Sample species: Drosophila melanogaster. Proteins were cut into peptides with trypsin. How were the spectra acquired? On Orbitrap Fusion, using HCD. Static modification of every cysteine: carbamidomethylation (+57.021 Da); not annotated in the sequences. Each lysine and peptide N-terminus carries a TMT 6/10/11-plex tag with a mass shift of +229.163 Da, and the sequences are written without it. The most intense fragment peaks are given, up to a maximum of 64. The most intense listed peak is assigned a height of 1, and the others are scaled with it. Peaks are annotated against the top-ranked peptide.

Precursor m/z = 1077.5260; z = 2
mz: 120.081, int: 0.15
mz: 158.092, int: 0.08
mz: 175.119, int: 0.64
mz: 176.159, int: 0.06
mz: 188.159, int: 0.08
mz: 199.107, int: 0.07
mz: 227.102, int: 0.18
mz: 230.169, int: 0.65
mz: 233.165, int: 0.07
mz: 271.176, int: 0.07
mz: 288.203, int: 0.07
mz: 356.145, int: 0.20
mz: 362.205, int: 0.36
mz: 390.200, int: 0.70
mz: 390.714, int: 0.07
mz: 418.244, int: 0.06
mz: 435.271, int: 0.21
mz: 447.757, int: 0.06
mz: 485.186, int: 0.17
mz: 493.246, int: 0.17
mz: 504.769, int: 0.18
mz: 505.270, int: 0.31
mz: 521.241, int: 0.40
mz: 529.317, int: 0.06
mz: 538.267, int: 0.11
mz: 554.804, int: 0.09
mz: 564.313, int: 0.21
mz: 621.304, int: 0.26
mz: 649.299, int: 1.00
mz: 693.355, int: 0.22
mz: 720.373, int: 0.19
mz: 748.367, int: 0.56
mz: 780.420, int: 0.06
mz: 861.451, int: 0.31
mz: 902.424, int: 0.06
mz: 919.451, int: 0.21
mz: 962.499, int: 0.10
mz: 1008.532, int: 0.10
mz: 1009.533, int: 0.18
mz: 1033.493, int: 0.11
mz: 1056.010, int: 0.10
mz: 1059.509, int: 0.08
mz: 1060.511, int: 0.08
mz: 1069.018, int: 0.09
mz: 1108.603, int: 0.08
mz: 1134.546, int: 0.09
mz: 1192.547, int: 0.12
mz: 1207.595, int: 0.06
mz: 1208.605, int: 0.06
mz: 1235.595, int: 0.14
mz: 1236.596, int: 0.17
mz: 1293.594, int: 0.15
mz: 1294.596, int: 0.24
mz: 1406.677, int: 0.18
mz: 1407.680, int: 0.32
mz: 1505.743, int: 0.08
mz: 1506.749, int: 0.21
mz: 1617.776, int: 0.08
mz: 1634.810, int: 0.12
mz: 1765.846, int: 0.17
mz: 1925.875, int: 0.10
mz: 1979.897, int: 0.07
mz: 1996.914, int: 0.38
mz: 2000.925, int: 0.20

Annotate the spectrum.
175.119 -> y1+ +R, 288.203 -> y2+ +L, 435.271 -> y3+ +F, 564.313 -> y4+ +E, 693.355 -> y5+ +E, 919.451 -> y7+ +PE, 1192.547 -> y10+ +DGT, 1293.594 -> y11+ +T, 1406.677 -> y12+ +L, 1505.743 -> y13+ +V, 390.200 -> b1+ +C, 521.241 -> b2+ +M, 649.299 -> b3+ +Q, 748.367 -> b4+ +V, 861.451 -> b5+ +L, 962.499 -> b6+ +T, 1134.546 -> b8+ +DG, 1235.595 -> b9+ +T, 158.092 -> y1-NH3+, 271.176 -> y2-NH3+, 418.244 -> y3-NH3+, 902.424 -> y7-NH3+, 1059.509 -> b7-H2O+, 362.205 -> a1+, 493.246 -> a2+, 621.304 -> a3+, 720.373 -> a4+, 1207.595 -> a9+, 1069.018 -> prec-NH3++, 199.107 -> internal TP, 227.102 -> internal PE, 356.145 -> internal PEE, 485.186 -> internal PEEE, 120.081 -> Imm-F, 230.169 -> whole tag, 1060.511 -> b7-H2O+ isotope, 1208.605 -> a9+ isotope, 1236.596 -> b9+ isotope

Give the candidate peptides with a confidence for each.
CMQVLTDGTPEEEFLR
Confidence: almost certain, 99%
Lower-ranked matches: none

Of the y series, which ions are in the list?
y1, y2, y3, y4, y5, y7, y10, y11, y12 and y13.

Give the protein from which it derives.
Rac GTPase-activating protein 1 (tum, Q9N9Z9), residues 15 to 30.

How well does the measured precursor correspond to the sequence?
A theoretical m/z of 1077.5241 puts the error at +1.8 ppm.